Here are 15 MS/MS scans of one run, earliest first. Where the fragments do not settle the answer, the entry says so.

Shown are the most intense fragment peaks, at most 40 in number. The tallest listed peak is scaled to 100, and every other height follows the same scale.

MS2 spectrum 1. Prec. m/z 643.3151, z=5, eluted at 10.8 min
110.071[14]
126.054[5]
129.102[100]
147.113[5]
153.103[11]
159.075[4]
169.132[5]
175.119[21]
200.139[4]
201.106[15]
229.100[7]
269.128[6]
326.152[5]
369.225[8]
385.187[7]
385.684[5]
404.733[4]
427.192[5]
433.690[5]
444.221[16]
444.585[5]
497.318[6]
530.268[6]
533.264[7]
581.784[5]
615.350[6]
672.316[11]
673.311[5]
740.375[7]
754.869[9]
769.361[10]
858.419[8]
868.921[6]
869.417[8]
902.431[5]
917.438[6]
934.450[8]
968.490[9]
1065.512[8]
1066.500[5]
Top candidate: DAKPPMPGDRDAKPPMPGDRDAKPPMPGDR [90%]
Annotation: y1 175.12; y4 444.22; y6 672.32; y7 769.36; y7^2+ 385.19; y9 968.49; y14^2+ 754.87; y16^2+ 868.92; y17^2+ 917.44; y24^3+ 858.42; y26^3+ 934.45; b10 1065.51; b10^2+ 533.26; y4-17 427.19; y10-17 1066.50; a2 159.08; internal PPM 326.15; y16^2+ iso1 869.42

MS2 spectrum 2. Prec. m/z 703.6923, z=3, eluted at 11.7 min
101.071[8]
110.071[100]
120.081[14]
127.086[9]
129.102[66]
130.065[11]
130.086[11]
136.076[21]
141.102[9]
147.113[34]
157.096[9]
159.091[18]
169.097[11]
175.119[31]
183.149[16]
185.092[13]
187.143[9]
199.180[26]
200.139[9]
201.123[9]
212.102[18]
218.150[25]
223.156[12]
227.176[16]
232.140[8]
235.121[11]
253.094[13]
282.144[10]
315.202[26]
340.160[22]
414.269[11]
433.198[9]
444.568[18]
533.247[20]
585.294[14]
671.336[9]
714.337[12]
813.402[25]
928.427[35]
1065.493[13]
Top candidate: KASQHHIDYFDPNQIPAK [60%]; else other [40%]
Annotation: y1 147.11; y2 218.15; y3 315.20; b2 200.14; y1-18 129.10; y1-17 130.09; y2-17 201.12; b6-18 671.34; internal PNQ 340.16; imm Q 101.07; imm H 110.07; imm F 120.08; imm Y 136.08

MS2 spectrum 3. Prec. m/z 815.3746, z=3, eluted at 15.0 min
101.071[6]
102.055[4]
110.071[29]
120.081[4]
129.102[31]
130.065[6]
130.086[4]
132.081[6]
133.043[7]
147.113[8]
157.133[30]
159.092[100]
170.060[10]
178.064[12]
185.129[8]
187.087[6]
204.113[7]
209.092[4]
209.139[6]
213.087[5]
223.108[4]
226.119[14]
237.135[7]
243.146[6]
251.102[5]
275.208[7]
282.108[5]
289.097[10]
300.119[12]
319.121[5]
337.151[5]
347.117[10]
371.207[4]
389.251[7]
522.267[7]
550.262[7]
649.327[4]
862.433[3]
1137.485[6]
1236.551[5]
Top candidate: AIWC(+57.02)QPDSIHVC(+57.02)DGSEAENKK [90%]
Annotation: y1 147.11; y2 275.21; y3 389.25; y8 862.43; y10 1137.49; y11 1236.55; b2 185.13; b3 371.21; y1-18 129.10; y1-17 130.09; a2 157.13; internal HV-28 209.14; internal PD 213.09; internal QP 226.12; internal HV 237.14; internal NK 243.15; internal PDS-18 282.11; internal C(+57.02)Q 289.10; internal PDS 300.12; internal WC(+57.02)-28 319.12; internal WC(+57.02) 347.12; internal PDSIH 550.26; internal PDSIHV 649.33; imm Q 101.07; imm E 102.06; imm H 110.07; imm C(cam) 133.04; imm W 159.09

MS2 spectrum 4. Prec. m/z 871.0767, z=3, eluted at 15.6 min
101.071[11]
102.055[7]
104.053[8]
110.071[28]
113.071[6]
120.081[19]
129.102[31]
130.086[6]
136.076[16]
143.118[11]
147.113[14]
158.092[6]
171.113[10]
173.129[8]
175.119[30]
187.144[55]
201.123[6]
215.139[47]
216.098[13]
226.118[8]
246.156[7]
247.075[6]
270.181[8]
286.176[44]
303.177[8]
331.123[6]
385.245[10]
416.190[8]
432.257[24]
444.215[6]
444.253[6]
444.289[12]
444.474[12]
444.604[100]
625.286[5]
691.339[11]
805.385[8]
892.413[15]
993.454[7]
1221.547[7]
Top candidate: TIAVVGMSQDTESANNTSNGSDSVAR [90%]
Annotation: y1 175.12; y2 246.16; y4 432.26; y7 691.34; y8 805.39; y9 892.41; y10 993.45; y12 1221.55; b2 215.14; b3 286.18; b4 385.25; y1-17 158.09; a2 187.14; internal AV-28 143.12; internal AV 171.11; internal SQ 216.10; internal AVV 270.18; internal SQD 331.12; imm Q 101.07; imm E 102.06; imm M 104.05

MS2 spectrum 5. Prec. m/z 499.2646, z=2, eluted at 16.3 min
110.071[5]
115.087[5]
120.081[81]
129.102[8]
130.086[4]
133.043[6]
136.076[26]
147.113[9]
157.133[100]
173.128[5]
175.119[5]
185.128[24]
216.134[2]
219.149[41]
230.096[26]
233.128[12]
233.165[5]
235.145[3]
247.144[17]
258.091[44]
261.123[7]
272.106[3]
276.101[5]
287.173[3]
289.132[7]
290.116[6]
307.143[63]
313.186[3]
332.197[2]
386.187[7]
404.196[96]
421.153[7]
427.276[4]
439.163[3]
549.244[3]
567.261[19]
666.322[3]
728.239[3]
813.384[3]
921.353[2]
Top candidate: AIFVYPC(+57.02)K [99%]
Annotation: y1 147.11; y2 307.14; y3 404.20; y4 567.26; y5 666.32; b2 185.13; b3 332.20; y1-18 129.10; y1-17 130.09; y2-18 289.13; y2-17 290.12; y3-18 386.19; a2 157.13; internal FV-28 219.15; internal PC(+57.02)-28 230.10; internal YP-28 233.13; internal FV 247.14; internal PC(+57.02) 258.09; internal YP 261.12; internal YPC(+57.02) 421.15; imm F 120.08; imm C(cam) 133.04; imm Y 136.08

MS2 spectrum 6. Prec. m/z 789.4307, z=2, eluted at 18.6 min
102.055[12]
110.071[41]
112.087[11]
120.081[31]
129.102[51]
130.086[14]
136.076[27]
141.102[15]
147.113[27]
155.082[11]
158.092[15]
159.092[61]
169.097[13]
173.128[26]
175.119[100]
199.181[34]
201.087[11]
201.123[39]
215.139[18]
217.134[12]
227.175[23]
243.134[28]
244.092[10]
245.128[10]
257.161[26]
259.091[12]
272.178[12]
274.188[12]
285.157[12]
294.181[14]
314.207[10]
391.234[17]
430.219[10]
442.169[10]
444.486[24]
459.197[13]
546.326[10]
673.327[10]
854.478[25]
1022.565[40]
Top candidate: ILEEAPAPGLSPEVR [90%]
Annotation: y1 175.12; y2 274.19; y8 854.48; y10 1022.57; b2 227.18; y1-17 158.09; y2-17 257.16; a2 199.18; imm E 102.06; imm R-17 112.09

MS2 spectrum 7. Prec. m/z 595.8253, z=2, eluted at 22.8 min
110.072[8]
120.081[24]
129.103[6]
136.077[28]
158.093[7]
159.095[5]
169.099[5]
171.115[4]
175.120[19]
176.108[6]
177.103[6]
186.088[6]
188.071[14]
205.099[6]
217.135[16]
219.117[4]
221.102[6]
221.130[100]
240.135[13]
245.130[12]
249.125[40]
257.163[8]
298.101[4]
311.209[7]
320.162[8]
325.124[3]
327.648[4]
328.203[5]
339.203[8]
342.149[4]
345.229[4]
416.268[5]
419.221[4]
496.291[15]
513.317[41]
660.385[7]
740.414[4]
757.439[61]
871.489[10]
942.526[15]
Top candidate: TFANPFPAAVR [99%]
Annotation: y1 175.12; y3 345.23; y4 416.27; y5 513.32; y5^2+ 257.16; y6 660.39; y7 757.44; y8 871.49; y9 942.53; b2 249.13; b3 320.16; y1-17 158.09; y3-17 328.20; y5-17 496.29; y7-17 740.41; a2 221.13; internal PA 169.10; internal AV 171.12; internal AN 186.09; internal PF-28 217.14; internal PAA 240.14; internal PF 245.13; internal PAAV 339.20; imm F 120.08

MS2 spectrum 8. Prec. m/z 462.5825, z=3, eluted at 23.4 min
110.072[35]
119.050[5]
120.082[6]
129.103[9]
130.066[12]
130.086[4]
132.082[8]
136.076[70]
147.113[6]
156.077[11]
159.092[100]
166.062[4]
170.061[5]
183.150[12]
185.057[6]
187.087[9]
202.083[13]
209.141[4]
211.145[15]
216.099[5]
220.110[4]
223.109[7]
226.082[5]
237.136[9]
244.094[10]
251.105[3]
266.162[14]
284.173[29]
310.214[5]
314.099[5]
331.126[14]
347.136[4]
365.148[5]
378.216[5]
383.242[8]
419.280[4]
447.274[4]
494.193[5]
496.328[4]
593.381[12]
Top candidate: YSNELWPLVHK [99%]
Annotation: y1 147.11; y2 284.17; y3 383.24; y4 496.33; y5 593.38; b2 251.11; b3 365.15; b4 494.19; y1-18 129.10; y1-17 130.09; y2-18 266.16; b3-18 347.14; a2 223.11; internal PL-28 183.15; internal SN 202.08; internal VH-28 209.14; internal PL 211.15; internal NE-28 216.10; internal NE-18 226.08; internal VH 237.14; internal NE 244.09; internal PLV 310.21; internal SNE 331.13; internal PLVH 447.27; imm H 110.07; imm Y 136.08; imm W 159.09

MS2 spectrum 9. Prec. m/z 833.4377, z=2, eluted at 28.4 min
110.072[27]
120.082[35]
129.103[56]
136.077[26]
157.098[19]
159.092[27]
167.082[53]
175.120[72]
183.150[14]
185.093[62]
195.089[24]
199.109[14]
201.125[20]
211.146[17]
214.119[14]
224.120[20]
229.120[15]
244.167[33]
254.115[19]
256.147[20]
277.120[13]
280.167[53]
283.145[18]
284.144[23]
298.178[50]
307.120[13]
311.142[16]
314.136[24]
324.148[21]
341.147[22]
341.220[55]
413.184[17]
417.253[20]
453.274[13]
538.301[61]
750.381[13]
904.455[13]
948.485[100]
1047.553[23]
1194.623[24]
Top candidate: SSPSLFVPTPDTYVR [90%]
Annotation: y1 175.12; y4 538.30; y6 750.38; y8 948.49; y9 1047.55; y10 1194.62; b3-18 254.12; b4-18 341.15; internal PSL-18 280.17; internal PSL 298.18; internal TPD 314.14; imm F 120.08; imm Y 136.08

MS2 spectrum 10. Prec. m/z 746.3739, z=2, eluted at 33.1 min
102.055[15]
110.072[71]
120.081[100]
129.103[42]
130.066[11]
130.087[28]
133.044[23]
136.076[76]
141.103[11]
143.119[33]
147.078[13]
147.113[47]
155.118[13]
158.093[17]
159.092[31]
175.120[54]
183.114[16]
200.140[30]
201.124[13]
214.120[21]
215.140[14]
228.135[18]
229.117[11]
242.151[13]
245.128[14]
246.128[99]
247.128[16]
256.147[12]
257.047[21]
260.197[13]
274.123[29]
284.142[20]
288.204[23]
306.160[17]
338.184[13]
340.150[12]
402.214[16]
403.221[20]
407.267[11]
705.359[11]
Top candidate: C(+57.02)IVWLDDISQSR [90%]
Annotation: y1 175.12; y6 705.36; b2 274.12; y1-17 158.09; y2-17 245.13; a1 133.04; a2 246.13; imm W 159.09

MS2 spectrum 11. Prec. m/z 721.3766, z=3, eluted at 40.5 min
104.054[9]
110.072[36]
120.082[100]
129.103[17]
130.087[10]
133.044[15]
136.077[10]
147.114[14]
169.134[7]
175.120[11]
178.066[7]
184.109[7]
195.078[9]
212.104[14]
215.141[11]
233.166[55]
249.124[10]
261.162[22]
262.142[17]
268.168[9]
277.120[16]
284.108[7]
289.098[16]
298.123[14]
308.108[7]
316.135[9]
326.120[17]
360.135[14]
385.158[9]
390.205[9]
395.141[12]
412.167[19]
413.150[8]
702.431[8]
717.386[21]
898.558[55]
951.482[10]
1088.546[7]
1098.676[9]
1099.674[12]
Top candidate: LFELC(+57.02)QAIVHSFPTGSIDK [90%]
Annotation: y1 147.11; y2 262.14; y7 717.39; y9 951.48; y10 1088.55; b2 261.16; b3 390.21; y1-18 129.10; y1-17 130.09; a2 233.17; internal FE-28 249.12; internal FE 277.12; internal C(+57.02)Q 289.10; internal C(+57.02)QA 360.14; imm H 110.07; imm F 120.08; imm C(cam) 133.04

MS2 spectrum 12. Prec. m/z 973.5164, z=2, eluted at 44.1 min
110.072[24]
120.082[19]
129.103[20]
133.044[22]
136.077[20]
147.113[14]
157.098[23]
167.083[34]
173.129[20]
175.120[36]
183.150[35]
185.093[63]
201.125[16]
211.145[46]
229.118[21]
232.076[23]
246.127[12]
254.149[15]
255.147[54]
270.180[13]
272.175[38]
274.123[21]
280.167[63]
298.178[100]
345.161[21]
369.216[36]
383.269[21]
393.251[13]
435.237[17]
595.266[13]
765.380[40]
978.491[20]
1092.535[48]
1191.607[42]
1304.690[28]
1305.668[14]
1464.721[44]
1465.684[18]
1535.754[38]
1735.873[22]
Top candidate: LPSIAC(+57.02)LVNNVGIC(+57.02)YPR [99%]
Annotation: y1 175.12; y2 272.18; y3 435.24; y4 595.27; y6 765.38; y8 978.49; y9 1092.54; y10 1191.61; y11 1304.69; y12 1464.72; y13 1535.75; y15 1735.87; b2 211.15; b3 298.18; y2-17 255.15; b3-18 280.17; b4-18 393.25; a2 183.15; a3 270.18; internal VG-28 129.10; internal VG 157.10; internal PS-18 167.08; internal SI-28 173.13; internal PS 185.09; internal SI 201.13; internal AC(+57.02) 232.08; internal C(+57.02)L-28 246.13; internal C(+57.02)L 274.12; internal IAC(+57.02) 345.16; internal PSIA 369.22; imm C(cam) 133.04; imm Y 136.08

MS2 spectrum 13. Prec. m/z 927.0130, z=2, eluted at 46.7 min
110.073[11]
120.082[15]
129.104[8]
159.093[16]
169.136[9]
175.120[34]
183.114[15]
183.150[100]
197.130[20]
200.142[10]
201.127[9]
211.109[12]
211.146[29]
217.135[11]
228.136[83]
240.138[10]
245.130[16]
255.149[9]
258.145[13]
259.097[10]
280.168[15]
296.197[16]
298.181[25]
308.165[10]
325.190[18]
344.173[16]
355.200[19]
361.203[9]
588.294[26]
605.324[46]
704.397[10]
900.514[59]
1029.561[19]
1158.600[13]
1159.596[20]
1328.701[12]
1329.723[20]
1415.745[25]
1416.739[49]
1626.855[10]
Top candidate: LNPISGLEEPVVPFWR [99%]
Annotation: y1 175.12; y2 361.20; y4 605.32; y5 704.40; y7 900.51; y8 1029.56; y9 1158.60; y11 1328.70; y12 1415.75; b2 228.14; b3 325.19; y2-17 344.17; y4-17 588.29; b2-17 211.11; b3-17 308.17; a2 200.14; internal PV-28 169.14; internal IS-18 183.11; internal PI-28 183.15; internal PV 197.13; internal IS 201.13; internal PI 211.15; internal PF-28 217.14; internal ISG-18 240.14; internal PF 245.13; internal ISG 258.15; internal PIS-18 280.17; internal PVV 296.20; internal PIS 298.18; internal PISG 355.20; imm F 120.08; imm W 159.09

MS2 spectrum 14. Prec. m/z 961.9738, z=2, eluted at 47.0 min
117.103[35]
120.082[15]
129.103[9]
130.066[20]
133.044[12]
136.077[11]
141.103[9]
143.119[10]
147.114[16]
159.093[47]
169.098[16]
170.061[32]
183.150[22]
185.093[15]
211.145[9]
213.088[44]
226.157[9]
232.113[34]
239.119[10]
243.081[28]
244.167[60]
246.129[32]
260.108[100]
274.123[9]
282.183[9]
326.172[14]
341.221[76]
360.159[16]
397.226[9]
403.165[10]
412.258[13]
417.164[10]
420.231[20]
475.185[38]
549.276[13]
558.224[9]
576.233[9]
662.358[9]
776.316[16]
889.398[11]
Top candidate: VC(+57.02)LPDFDTAELLEC(+57.02)IK [90%]
Annotation: y1 147.11; y3 420.23; y4 549.28; y5 662.36; b2 260.11; y1-18 129.10; a2 232.11; internal LPD 326.17; internal PDF 360.16; internal LEC(+57.02) 403.17; internal DTAE 417.16; internal PDFD 475.19; internal PDFDT 576.23; imm F 120.08; imm C(cam) 133.04

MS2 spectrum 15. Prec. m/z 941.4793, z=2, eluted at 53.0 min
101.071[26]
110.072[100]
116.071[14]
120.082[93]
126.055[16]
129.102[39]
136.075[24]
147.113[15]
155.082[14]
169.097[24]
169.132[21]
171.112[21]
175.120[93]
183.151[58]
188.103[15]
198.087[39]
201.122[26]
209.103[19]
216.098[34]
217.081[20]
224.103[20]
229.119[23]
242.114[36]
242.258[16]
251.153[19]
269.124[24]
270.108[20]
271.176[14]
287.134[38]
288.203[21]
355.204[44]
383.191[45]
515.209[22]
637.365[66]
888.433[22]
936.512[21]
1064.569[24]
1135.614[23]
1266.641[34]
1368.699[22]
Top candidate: QSALDTMAQALDSYVIR [99%]
Annotation: y1 175.12; y2 288.20; y5 637.37; y8 936.51; y9 1064.57; y10 1135.61; y11 1266.64; b2 216.10; b3 287.13; y2-17 271.18; b2-18 198.09; b3-18 269.12; b3-17 270.11; b4-17 383.19; a1 101.07; a2 188.10; internal LD-28 201.12; internal DT 217.08; internal LD 229.12; imm Y 136.08

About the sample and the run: Organisms in this study: Rattus norvegicus and Clonorchis sinensis. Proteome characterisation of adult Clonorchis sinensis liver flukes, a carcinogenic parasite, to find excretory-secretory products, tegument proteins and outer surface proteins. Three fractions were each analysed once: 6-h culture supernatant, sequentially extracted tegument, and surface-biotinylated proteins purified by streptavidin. Experimental condition: time: adult stage. Protein cleavage by trypsin. The instrument was LTQ Orbitrap Elite.